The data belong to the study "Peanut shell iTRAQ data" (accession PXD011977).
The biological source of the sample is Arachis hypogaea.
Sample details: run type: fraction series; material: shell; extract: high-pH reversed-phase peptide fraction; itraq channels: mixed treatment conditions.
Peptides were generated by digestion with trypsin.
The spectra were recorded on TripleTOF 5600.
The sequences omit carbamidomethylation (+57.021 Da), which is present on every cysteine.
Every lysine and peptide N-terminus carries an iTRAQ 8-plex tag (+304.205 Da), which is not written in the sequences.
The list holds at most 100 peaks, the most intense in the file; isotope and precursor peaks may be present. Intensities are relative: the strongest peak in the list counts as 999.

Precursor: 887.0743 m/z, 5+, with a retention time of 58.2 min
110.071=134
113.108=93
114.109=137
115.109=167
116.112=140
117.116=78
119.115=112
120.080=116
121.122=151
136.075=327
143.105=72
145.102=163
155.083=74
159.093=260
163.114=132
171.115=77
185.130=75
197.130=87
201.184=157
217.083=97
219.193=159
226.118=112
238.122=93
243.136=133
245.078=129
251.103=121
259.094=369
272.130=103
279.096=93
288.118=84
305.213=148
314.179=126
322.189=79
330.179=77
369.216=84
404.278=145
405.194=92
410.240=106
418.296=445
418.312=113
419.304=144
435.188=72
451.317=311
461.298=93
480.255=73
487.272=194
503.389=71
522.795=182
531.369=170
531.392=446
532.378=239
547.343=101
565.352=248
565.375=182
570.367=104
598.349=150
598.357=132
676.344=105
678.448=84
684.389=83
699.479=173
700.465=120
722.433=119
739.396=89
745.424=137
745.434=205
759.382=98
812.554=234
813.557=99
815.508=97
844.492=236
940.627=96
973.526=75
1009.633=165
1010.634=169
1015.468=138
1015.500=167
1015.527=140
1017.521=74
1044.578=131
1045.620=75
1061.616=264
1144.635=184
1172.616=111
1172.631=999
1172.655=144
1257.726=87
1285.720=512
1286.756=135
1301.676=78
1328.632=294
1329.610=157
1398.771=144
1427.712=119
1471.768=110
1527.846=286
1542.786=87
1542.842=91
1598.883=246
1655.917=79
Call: VGHFVEAQILEAIGVDYVDESEALAVADEQNHINK
Match probability: 50%
Competing matches: VGHFVEAQILEALGVDYVDESEALAVADEQNHINK, 50%
Marked peaks (best match):
Imm-H	110.071
tag reporter	113.108
tag reporter	114.109
tag reporter	115.109
tag reporter	116.112
tag reporter	117.116
tag reporter	119.115
tag reporter	121.122
Imm-Y	136.075
SEA internal	288.118
tag ion	305.213
b1+	404.278
GVDY internal	435.188
y1+	451.317
b2+	461.298
b6++	487.272
b7++	522.795
y2+	565.352
a3+	570.367
b3+	598.357
y3+	678.448
b4+	745.434
y4+	815.508
b5+	844.492
b6+	973.526
b7+	1044.578
a8+	1144.635
b8+	1172.631
a9+	1257.726
b9+	1285.720
y8+	1301.676
y10+	1471.768
b11+	1527.846
y11+	1542.842
b12+	1598.883
y12+	1655.917